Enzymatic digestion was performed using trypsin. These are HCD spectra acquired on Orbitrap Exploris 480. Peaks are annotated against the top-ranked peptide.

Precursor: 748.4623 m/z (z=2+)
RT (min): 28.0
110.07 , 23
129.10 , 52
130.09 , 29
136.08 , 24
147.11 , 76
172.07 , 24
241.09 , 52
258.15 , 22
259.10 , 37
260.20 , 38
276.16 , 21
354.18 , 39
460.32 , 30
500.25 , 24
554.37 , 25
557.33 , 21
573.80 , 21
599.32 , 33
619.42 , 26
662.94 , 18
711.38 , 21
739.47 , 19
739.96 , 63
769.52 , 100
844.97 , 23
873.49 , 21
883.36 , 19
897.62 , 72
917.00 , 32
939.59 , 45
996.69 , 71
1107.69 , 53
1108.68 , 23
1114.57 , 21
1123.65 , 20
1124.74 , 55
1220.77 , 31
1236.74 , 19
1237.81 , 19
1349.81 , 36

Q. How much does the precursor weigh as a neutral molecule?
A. 1494.910 Da, from (m/z − 1.00728) × 2.

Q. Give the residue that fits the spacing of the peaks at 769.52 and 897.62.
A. Here the gap is 128.10, a match for lysine (K) with its residue mass of 128.09.

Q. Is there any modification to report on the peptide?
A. None.

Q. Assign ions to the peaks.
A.
147.11: y1+
260.20: y2+
460.32: y4+
769.52: y7+
897.62: y8+
996.69: y9+
1124.74: y10+
619.42: y11++
662.94: y12++
172.07: b2+
259.10: b3+
500.25: b5+
599.32: b6+
1123.65: b11+
1236.74: b12+
1349.81: b13+
129.10: y1-H2O+
130.09: y1-NH3+
554.37: y10-NH3++
241.09: b3-H2O+
354.18: b4-H2O+
739.96: precursor-NH3++
258.15: GSI internal

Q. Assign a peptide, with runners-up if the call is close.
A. NGSIQVKPLVSLLK (0.90)

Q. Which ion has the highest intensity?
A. Ion y7+ is the peak at m/z 769.52: the last 7 residues (PLVSLLK), charge 1+.

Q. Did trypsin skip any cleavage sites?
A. Missed sites: 0.